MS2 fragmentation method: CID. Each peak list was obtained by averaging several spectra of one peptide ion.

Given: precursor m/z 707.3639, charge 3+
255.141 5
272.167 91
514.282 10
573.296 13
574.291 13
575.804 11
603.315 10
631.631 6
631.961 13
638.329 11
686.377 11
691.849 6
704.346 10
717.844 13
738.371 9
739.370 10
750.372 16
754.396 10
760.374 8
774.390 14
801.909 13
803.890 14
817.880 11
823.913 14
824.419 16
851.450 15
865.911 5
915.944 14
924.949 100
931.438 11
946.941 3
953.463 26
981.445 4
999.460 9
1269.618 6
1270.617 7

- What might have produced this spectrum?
  TIADLSHLPYADHLVSDPR
ID confidence: 0.99
Other candidates: none close

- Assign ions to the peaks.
  b17++ = 924.949, y2 = 272.167, y17++ = 953.463, b15++ isotope = 824.419, b8 = 851.450, b17-H2O++ = 915.944, b15++ = 823.913, b14++ = 774.390, y14++ = 803.890, y5 = 573.296, b13++ = 717.844, y6 = 686.377, b5 = 514.282, b7 = 738.371, y13++ = 760.374, y11 isotope = 1270.617, y12++ = 691.849, y11 = 1269.618, y2-NH3 = 255.141

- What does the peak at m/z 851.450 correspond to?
  m/z 851.450, ion b8, the first 8 residues (TIADLSHL), charge 1+.

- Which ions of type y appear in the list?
  y2, y5, y6, y11, y12, y13, y14 and y17.

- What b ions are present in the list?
  b5, b7, b8, b13, b14, b15 and b17.

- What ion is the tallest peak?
  The peak at m/z 924.949 comes from b17++, that is, the first 17 residues (TIADLSHLPYADHLVSD), charge 2+.